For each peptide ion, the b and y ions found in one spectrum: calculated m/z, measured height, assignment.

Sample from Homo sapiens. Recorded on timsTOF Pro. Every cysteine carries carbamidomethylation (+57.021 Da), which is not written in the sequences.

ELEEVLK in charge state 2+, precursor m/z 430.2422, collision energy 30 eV
260.197, 74 y_2
359.265, 72 y_3
372.177, 59 b_3
488.308, 100 y_4
501.219, 45 b_4
617.350, 93 y_5
730.435, 55 y_6

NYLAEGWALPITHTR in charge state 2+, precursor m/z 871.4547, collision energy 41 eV
391.198, 44 b_3
462.235, 100 b_4
514.273, 66 y_4
591.277, 32 b_5
627.357, 50 y_5
724.410, 52 y_6
834.378, 23 b_7
837.494, 55 y_7
905.415, 36 b_8
908.531, 47 y_8
1018.499, 39 b_9
1094.611, 48 y_9
1151.632, 84 y_10
1464.796, 19 y_13

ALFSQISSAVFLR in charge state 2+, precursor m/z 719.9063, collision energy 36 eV
332.197, 84 b_3
534.340, 62 y_4
547.287, 71 b_5
605.377, 50 y_5
660.372, 60 b_6
692.409, 100 y_6
779.441, 38 y_7
892.525, 96 y_8
1004.541, 64 b_10
1020.584, 63 y_9
1107.616, 89 y_10

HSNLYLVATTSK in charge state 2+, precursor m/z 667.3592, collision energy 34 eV
225.098, 46 b_2
234.145, 60 y_2
335.193, 43 y_3
436.240, 62 y_4
452.225, 34 b_4
507.277, 69 y_5
606.346, 54 y_6
615.289, 44 b_5
719.430, 51 y_7
728.373, 25 b_6
827.441, 38 b_7
882.493, 41 y_8
898.478, 100 b_8
995.577, 24 y_9
1100.573, 37 b_10
1109.620, 32 y_10
1187.605, 30 b_11
1196.652, 25 y_11

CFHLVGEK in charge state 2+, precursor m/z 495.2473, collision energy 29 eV
432.245, 100 y_4
445.165, 73 b_3
545.329, 38 y_5
558.249, 56 b_4
657.318, 67 b_5
682.388, 77 y_6
843.382, 69 b_7

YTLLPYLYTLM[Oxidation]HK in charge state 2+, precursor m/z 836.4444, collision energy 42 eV
265.118, 27 b_2
284.172, 100 y_2
378.202, 97 b_3
491.286, 69 b_4
645.339, 61 y_5
808.402, 45 y_6
921.486, 40 y_7
1084.550, 55 y_8
1181.602, 32 y_9

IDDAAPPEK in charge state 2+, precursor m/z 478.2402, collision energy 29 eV
229.118, 100 b_2
470.261, 82 y_4
486.219, 63 b_5
541.298, 95 y_5
583.272, 77 b_6
612.335, 70 y_6
727.362, 51 y_7

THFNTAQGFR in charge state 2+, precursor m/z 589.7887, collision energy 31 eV
386.182, 100 b_3
507.267, 29 y_4
578.305, 100 y_5
672.310, 100 b_6
679.352, 88 y_6
793.395, 79 y_7
940.464, 80 y_8